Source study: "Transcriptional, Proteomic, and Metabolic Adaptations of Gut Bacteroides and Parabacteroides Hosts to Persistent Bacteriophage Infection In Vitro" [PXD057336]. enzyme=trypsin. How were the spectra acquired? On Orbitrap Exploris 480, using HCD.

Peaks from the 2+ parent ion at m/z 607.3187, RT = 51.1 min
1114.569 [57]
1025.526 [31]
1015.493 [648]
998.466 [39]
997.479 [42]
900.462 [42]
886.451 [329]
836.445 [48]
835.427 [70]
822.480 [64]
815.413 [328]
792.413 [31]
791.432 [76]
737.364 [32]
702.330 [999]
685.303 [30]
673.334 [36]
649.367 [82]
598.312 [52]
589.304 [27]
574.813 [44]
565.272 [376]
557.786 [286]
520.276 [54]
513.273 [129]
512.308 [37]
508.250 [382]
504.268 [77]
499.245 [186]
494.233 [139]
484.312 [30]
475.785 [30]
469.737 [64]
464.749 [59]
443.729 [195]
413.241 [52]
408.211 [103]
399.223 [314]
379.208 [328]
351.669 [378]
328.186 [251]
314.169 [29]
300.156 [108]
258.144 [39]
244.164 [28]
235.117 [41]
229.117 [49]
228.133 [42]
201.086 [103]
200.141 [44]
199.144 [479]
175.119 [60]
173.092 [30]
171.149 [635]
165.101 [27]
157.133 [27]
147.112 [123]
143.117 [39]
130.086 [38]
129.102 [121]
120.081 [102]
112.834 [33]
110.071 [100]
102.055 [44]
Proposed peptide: VVEAIHADFGR [99%]
Chemical formula: C54H84N16O16; Precursor error: -1.9 ppm; Share of listed intensity explained: 84%; From protein: 3-oxoacyl-[acyl-carrier-protein] reductase (fabG, A0A415N4V7); Position in protein: 74-84
Assignments: y6 702.330; y9 1015.493; a2 171.149; b2 199.144; y9++ 508.250; y6++ 351.669; y5 565.272; y8 886.451; y7 815.413; y3 379.208; b4 399.223; y10++ 557.786; b3 328.186; y8++ 443.729; y9-H2O++ 499.245; y4 494.233; internal VEA 300.156; y7++ 408.211; internal EA 201.086; imm. F 120.081; imm. H 110.071; b6 649.367; b8 835.427; y1 175.119; y10 1114.569; internal VEAI 413.241; precursor-H2O++ 598.312; internal VE 229.117; imm. E 102.055; y9-H2O 997.479; y9-NH3 998.466; b5 512.308; y6-NH3 685.303; internal EA-CO 173.092; a5 484.312; internal EAI 314.169